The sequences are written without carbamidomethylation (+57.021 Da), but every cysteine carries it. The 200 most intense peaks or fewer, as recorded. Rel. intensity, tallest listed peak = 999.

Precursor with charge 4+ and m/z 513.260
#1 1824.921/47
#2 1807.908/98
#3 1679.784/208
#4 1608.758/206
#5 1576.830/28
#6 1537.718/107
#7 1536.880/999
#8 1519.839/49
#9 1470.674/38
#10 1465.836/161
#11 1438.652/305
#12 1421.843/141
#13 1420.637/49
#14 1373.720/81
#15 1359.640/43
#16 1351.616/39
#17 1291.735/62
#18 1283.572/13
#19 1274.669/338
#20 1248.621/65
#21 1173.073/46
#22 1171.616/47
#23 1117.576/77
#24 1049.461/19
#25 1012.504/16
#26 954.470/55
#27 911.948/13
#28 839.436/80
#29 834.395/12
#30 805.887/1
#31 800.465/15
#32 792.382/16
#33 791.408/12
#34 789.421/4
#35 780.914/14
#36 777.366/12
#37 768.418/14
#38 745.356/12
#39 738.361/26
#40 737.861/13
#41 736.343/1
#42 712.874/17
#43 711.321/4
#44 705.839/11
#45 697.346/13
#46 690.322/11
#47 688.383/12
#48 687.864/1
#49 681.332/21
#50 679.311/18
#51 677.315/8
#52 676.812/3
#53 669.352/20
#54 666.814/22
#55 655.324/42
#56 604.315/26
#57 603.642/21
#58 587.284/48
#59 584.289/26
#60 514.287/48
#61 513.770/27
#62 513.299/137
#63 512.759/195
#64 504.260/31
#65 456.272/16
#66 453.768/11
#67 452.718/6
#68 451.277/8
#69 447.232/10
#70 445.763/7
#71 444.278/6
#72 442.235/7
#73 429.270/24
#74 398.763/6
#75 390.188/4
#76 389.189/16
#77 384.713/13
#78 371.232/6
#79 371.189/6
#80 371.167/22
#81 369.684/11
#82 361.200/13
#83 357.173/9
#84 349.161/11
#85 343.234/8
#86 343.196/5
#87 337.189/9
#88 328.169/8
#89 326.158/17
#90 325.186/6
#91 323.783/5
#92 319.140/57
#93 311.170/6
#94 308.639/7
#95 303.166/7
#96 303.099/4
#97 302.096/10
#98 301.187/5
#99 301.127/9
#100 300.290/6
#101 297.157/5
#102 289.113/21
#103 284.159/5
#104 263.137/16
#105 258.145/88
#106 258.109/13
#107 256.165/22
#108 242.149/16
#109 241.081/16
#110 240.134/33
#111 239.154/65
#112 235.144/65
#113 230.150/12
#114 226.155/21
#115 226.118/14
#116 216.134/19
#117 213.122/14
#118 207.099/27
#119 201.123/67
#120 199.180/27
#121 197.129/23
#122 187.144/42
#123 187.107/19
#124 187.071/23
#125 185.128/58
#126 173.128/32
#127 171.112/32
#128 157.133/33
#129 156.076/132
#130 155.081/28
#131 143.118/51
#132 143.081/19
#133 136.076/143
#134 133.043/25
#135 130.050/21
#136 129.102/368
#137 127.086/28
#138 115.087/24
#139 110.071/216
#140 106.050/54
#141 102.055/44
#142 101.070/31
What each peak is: 156.08 y1, 319.14 y2, 690.32 y5, 1049.46 y9, 1351.62 y12, 1438.65 y13, 1537.72 y14, 1608.76 y15, 1679.78 y16, 258.15 b3, 371.23 b4, 301.13 y2-H2O, 1420.64 y13-H2O, 711.32 y13-NH3++, 240.13 b3-H2O, 768.42 b9-H2O, 230.15 a3, 343.23 a4, 242.15 int. AAV, 256.17 int. LAA, 289.11 int. SNS, 303.17 int. SSK, 101.07 immonium Q, 110.07 immonium H, 136.08 immonium Y
Shortlist:
1) SGLLAAVSSSKASNSKQDYH - 99%
Explained intensity: 26%; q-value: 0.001; Organism: Homo sapiens; Neutral mass: 2049.011 Da; Order not shown by the fragments: S1-L3, S9-K11, A12-S15, K16-D18

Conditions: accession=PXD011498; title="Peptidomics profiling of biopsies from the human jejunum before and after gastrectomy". Species of origin: Homo sapiens. The study asks whether the peptide hormone content of the human jejunum changes after total gastrectomy, which could explain the raised plasma GLP-1 and PYY seen after surgery. Jejunal biopsies taken at surgery were compared with endoscopic biopsies from the same site after surgery, using intact-peptide LC-MS/MS. The sample: material: jejunum biopsy tissue; extract: peptides, guanidine HCl homogenate, acetonitrile precipitation, HLB solid phase extraction, reduced and alkylated. The workflow contained no protease digestion step. Source instrument: Q Exactive.